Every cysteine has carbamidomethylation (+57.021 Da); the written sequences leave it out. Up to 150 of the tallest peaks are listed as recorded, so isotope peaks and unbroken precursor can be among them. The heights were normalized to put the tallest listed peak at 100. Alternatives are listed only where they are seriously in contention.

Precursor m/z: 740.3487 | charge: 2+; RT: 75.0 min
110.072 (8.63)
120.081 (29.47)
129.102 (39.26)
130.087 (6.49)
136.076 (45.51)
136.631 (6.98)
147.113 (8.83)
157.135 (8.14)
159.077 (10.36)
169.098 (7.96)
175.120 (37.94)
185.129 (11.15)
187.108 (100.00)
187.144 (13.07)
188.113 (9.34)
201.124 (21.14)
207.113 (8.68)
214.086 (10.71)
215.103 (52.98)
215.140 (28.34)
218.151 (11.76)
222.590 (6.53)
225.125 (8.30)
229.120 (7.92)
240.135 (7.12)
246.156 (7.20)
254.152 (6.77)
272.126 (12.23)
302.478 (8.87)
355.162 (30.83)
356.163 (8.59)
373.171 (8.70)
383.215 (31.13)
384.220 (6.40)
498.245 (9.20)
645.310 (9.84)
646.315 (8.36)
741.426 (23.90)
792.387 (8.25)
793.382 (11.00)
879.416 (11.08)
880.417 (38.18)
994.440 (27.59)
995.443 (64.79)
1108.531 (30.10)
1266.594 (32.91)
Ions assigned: 175.120 y1, 383.215 y3, 498.245 y4, 645.310 y5, 792.387 y6, 879.416 y7, 994.440 y8, 215.103 b2, 272.126 b3, 373.171 b4, 355.162 b4-H2O, 187.108 a2, 159.077 internal GT, 187.144 internal TI-CO, 201.124 internal ID-CO, 215.140 internal TI, 229.120 internal ID, 110.072 Imm-H, 120.081 Imm-F, 188.113 a2 iso1, 356.163 b4-H2O iso1, 384.220 y3 iso1, 646.315 y5 iso1
Best match: DVGTIDSFFDAHR (0.99)
Mods: none
Monoisotopic mass: 1478.6790 Da
Explained intensity: 54%
Backbone bonds with an ion: 10 of 12
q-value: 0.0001
Observed mass: 1478.683 Da
Order taken from the database: D1-V2, A11-H12

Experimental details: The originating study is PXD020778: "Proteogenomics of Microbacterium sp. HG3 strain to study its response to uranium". The sample was taken from Microbacterium sp. Sample conditions: strain: HG3. The enzyme used for digestion was trypsin. Data acquired on Q Exactive HF.